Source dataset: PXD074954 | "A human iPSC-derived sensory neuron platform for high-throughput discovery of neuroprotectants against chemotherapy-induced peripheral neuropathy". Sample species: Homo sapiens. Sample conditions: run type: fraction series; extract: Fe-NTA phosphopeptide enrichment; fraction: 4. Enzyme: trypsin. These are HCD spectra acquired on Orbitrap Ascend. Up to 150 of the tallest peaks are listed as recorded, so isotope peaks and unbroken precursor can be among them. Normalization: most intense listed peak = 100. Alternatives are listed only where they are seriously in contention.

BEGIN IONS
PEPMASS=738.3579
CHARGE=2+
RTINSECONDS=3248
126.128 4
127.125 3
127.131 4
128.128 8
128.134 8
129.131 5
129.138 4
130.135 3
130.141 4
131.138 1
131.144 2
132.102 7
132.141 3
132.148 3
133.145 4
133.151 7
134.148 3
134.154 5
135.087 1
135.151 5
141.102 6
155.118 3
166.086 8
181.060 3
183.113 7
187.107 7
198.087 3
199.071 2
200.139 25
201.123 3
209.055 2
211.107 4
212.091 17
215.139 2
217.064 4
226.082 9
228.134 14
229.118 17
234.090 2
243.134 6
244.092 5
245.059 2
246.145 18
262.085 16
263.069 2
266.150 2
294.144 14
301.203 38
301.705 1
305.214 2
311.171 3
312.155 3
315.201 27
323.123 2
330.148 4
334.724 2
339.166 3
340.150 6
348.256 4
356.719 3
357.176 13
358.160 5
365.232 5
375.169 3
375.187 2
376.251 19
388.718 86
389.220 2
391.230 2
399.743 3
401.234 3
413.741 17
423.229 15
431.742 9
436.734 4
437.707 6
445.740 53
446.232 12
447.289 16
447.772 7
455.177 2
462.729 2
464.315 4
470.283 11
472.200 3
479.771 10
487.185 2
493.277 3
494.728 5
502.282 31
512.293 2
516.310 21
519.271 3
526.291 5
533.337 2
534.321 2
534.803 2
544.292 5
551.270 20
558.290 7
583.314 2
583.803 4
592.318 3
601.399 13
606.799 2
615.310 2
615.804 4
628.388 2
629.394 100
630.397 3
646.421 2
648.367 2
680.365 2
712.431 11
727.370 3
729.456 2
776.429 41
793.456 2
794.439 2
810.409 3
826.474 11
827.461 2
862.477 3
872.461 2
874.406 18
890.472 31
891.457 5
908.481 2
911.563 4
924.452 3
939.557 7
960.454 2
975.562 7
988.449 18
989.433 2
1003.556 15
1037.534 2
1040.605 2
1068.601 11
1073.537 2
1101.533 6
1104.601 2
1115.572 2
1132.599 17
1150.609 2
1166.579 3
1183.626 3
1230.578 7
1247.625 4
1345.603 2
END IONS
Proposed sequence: [TMTpro]-AAS[Phospho]LM[Oxidation]NLENI
Chance of being right: 0.99
Mods: a TMTpro tag on the N-terminus, phosphorylation on S3 and oxidation on M5; Precursor mass error: -3.4 ppm; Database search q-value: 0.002; Neutral mass: 1474.701 Da; Order taken from the database: S3-L4, N9-I10
Assignments:
| m/z | ion |
|---|---|
| 126.128 | reporter ion |
| 127.125 | reporter ion |
| 127.131 | reporter ion |
| 128.128 | reporter ion |
| 128.134 | reporter ion |
| 129.131 | reporter ion |
| 129.138 | reporter ion |
| 130.135 | reporter ion |
| 130.141 | reporter ion |
| 131.138 | reporter ion |
| 131.144 | reporter ion |
| 132.141 | reporter ion |
| 132.148 | reporter ion |
| 133.145 | reporter ion |
| 133.151 | reporter ion |
| 134.148 | reporter ion |
| 134.154 | reporter ion |
| 135.151 | reporter ion |
| 228.134 | y2-18 |
| 229.118 | y2-17 |
| 246.145 | y2 |
| 305.214 | whole tag |
| 348.256 | a1 |
| 357.176 | y3-18 |
| 358.160 | y3-17 |
| 375.169 | int(LM[Oxidation]N) |
| 375.187 | y3 |
| 376.251 | b1 |
| 447.289 | b2 |
| 516.310 | b3-98 |
| 629.394 | b4-98 |
| 630.397 | b4-98 isotope |
| 727.370 | b4 |
| 776.429 | b5-98 |
| 810.409 | b5-64 |
| 874.406 | b5 |
| 890.472 | b6-98 |
| 924.452 | b6-64 |
| 960.454 | a6 |
| 988.449 | b6 |
| 1003.556 | b7-98 |
| 1037.534 | b7-64 |
| 1073.537 | a7 |
| 1101.533 | b7 |
| 1132.599 | b8-98 |
| 1166.579 | b8-64 |
| 1230.578 | b8 |